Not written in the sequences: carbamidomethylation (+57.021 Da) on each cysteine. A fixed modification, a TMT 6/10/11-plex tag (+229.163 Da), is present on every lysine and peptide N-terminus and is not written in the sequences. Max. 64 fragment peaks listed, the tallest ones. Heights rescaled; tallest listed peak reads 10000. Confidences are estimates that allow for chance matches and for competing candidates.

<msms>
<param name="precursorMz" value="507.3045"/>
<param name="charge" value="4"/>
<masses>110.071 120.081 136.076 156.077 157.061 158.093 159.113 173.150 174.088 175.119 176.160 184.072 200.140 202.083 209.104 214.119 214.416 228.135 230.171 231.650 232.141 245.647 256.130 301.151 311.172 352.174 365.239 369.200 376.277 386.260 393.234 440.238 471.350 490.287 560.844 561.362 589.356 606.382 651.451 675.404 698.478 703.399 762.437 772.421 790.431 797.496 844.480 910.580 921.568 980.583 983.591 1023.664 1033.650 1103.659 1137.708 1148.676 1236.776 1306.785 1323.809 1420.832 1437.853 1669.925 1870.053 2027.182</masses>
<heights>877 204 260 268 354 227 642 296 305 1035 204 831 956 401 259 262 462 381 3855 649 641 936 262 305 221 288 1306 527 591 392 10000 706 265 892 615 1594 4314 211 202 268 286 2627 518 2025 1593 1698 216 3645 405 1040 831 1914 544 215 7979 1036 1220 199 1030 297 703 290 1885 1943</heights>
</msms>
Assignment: YPVNSVNILKAHGR
Chance of being right: 0.99
Mods: only the fixed ones; Calculated monoisotopic mass: 2025.1889 Da; Matched intensity: 80%; Protein: T-complex protein 1 subunit alpha (TCP1, P17987); Protein's organism: Homo sapiens
Explained peaks:
mz,ion
175.12,y_1
232.14,y_2
369.20,y_3
440.24,y_4
797.50,y_5
910.58,y_6
1023.66,y_7
1137.71,y_8
1236.78,y_9
1323.81,y_10
1437.85,y_11
393.23,b_1
490.29,b_2
589.36,b_3
703.40,b_4
790.43,b_5
158.09,y_1-NH3
352.17,y_3-NH3
560.84,y_8-NH3(2+)
1306.79,y_10-NH3
1420.83,y_11-NH3
772.42,b_5-H2O
365.24,a_1
561.36,a_3
675.40,a_4
762.44,a_5
174.09,int. NS-CO
184.07,int. NS-H2O
200.14,int. NI-CO
202.08,int. NS
209.10,int. AH
214.12,int. VN
228.14,int. NI
301.15,int. VNS
311.17,int. PVN
471.35,int. LK
698.48,int. NILK
110.07,immonium H
136.08,immonium Y
230.17,cleaved tag

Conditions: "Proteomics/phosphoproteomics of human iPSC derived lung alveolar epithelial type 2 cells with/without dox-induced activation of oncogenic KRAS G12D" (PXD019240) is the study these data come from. The sample was obtained from Homo sapiens. Sample details: strain: iPSC line with NKX2-1 GFP and SFTPC tdTomato reporters; material: iPSC-derived alveolar epithelial type 2 cells; genotype: doxycycline-inducible KRAS G12D in AAVS1; extract: whole proteome; tmt mix: doxycycline vs vehicle. Enzymatic digestion was performed using trypsin. MS/MS acquired on Q Exactive HF-X. These are deconvoluted peaks, so an ion of higher charge, the precursor included, can appear at its 1+ m/z.